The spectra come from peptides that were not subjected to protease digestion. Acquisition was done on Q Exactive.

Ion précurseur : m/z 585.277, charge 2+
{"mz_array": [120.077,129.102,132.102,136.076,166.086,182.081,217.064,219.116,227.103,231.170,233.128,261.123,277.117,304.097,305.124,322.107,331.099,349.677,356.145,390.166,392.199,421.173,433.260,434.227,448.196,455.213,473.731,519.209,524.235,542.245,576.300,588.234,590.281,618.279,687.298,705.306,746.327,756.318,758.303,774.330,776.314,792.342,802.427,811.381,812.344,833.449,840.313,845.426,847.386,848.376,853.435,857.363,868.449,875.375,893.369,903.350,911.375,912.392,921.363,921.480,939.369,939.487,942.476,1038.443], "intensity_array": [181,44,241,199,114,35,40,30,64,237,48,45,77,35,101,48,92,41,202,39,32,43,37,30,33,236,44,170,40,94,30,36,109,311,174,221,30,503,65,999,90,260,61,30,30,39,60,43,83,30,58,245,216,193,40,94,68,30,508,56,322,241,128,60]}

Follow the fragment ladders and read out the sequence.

Precursor neutral mass is 1168.539 Da (m/z 585.277, charge state 2+).

b fragments, read from the N-terminus, starting with one proton (1.007):
b2 261.123: +260.116 = a gap that fits L/I + M(+15.99), or P + Y (order open)
b3 390.166: +129.043 = E
b4 519.209: +129.043 = E
b5 618.279: +99.070 = V
b6 705.306: +87.027 = S
b7 792.342: +87.036 = S
b8 939.369: +147.027 = M(+15.99)
b9 1038.443: +99.074 = V
Mass difference, last b ion to MH+ minus H2O: 113.09 = L/I

Putting the steps together: <gap 260.116>EEVSSM(ox)VL. This is not a full sequence. Read L as L or I.

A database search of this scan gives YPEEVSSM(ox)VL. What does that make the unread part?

Gap 260.116 -> YP (260.116)
Whole peptide: calculated 1168.532 Da, measured 1168.539.

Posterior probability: 0.95
Fragment ions: 132.102: y1+ | 136.076: Y immonium | 227.103: int. PE | 231.170: y2+ | 233.128: a2+ | 261.123: b2+ | 304.097: int. SSM(ox)-H2O | 322.107: int. SSM(ox) | 356.145: int. PEE | 390.166: b3+ | 421.173: int. VSSM(ox) | 455.213: int. PEEV | 519.209: b4+ | 542.245: int. PEEVS | 590.281: a5+ | 618.279: b5+ | 687.298: b6-H2O+ | 705.306: b6+ | 774.330: b7-H2O+ | 792.342: b7+ | 845.426: y8-CH4SO+ | 875.375: b8-CH4SO+ | 911.375: a8+ | 921.363: b8-H2O+ | 939.369: b8+ | 942.476: y9-CH4SO+ | 1038.443: b9+